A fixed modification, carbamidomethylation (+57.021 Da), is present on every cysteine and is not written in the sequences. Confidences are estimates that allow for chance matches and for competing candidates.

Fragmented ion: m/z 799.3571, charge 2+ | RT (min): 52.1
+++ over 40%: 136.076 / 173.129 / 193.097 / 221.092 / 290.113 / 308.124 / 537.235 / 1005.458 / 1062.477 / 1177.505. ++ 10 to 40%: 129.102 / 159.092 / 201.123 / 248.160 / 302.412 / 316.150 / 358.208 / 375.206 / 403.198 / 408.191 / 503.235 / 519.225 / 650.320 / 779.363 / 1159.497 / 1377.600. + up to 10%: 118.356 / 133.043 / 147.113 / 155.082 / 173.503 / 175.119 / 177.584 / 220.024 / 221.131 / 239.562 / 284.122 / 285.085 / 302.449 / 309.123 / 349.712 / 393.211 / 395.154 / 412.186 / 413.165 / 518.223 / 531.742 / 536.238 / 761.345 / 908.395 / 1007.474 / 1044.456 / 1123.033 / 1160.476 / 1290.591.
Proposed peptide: GYSLDGPEEIECTK (almost certain)
Molecular formula: C67H104N16O27S
Bonds covered: 12 of 13
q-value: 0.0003
Measured neutral mass: 1596.700 Da
Termini: one end was not made by the enzyme
Peak labels: y1 (147.113), y2 (248.160), y3 (408.191), y4 (537.235), y5 (650.320), y6 (779.363), y7 (908.395), y8 (1005.458), y8^2+ (503.235), y9 (1062.477), y9^2+ (531.742), y10 (1177.505), y11 (1290.591), b2 (221.092), b3 (308.124), b5 (536.238), y1-H2O (129.102), y4-H2O (519.225), y6-H2O (761.345), y9-H2O (1044.456), y10-H2O (1159.497), y10-NH3 (1160.476), b3-H2O (290.113), b4-H2O (403.198), b5-H2O (518.223), a2 (193.097), GP internal (155.082), SL-CO internal (173.129), SL internal (201.123), GPE internal (284.122), SLD internal (316.150), GPEE internal (413.165), immonium C(cam) (133.043), immonium Y (136.076)

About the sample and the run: Sampled organism(s): Homo sapiens. Recorded for this sample: material: synovial fluid; clinical group: knee osteoarthritis. Proteolytic enzyme: trypsin. How were the spectra acquired? On Q Exactive HF-X, using HCD.